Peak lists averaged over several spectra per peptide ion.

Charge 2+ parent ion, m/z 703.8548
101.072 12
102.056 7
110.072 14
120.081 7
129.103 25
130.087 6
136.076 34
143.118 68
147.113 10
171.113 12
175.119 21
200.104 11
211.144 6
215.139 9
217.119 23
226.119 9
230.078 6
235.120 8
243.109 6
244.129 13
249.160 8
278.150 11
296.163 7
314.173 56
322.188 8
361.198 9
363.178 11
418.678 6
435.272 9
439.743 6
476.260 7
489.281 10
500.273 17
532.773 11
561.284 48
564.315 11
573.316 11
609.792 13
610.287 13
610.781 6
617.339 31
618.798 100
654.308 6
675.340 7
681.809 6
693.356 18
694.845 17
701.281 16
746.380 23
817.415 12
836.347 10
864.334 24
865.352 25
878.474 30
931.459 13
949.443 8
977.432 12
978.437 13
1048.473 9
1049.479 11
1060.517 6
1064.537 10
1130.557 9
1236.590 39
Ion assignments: Q immonium 101.072 | E immonium 102.056 | Y immonium 136.076 | y1 175.119 | a2 249.160 | y4 489.281 | y6 617.339 | prec-H2O++ 694.845 | y7 746.380 | y8 817.415 | y9 931.459 | y11 1130.557
Assignment: YIAQNAEGATVNR
Posterior probability: 99%
Calculated monoisotopic mass: 1405.6950 Da
Explained intensity: 19%

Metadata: Species sampled: Escherichia coli. Fragmentation by HCD.